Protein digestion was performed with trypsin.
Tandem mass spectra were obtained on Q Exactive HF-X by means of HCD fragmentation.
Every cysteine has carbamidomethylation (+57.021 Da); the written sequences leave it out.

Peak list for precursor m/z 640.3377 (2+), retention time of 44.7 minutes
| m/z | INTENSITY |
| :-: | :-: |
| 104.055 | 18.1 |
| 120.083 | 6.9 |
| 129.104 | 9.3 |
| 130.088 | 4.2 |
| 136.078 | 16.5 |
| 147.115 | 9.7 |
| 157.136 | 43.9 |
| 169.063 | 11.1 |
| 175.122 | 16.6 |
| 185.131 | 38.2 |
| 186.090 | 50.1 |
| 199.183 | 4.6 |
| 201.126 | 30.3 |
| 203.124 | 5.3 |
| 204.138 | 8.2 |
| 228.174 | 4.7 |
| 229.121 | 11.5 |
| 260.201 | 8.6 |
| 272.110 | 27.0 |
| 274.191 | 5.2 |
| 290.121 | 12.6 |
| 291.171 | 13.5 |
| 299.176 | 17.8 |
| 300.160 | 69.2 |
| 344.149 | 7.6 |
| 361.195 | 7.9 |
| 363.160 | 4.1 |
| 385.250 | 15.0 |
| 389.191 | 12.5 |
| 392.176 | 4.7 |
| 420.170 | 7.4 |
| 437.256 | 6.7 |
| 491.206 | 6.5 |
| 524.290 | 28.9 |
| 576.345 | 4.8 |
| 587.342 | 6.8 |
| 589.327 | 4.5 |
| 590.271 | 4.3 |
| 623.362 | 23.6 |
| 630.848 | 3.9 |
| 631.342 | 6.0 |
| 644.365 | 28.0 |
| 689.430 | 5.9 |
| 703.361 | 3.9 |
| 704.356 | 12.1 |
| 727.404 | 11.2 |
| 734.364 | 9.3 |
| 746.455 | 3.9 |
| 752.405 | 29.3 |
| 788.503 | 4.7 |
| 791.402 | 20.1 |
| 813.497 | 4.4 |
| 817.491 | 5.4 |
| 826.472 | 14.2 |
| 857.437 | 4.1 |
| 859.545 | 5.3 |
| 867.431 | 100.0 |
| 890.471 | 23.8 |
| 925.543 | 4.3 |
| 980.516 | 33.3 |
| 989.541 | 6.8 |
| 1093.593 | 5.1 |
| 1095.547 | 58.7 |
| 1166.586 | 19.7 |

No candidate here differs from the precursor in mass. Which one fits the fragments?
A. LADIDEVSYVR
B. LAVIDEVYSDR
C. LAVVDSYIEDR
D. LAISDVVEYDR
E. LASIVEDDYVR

LADIDEVSYVR, listed as A.

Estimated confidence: firm
Fragment ions: [(136.078, "Imm-Y"), (157.136, "a2"), (175.122, "y1"), (185.131, "b2"), (201.126, "internal DI-CO"), (229.121, "internal DI"), (274.191, "y2"), (300.160, "b3"), (344.149, "internal DID"), (437.256, "y3"), (524.290, "y4"), (623.362, "y5"), (752.405, "y6"), (867.431, "y7"), (980.516, "y8"), (1095.547, "y9"), (1166.586, "y10")]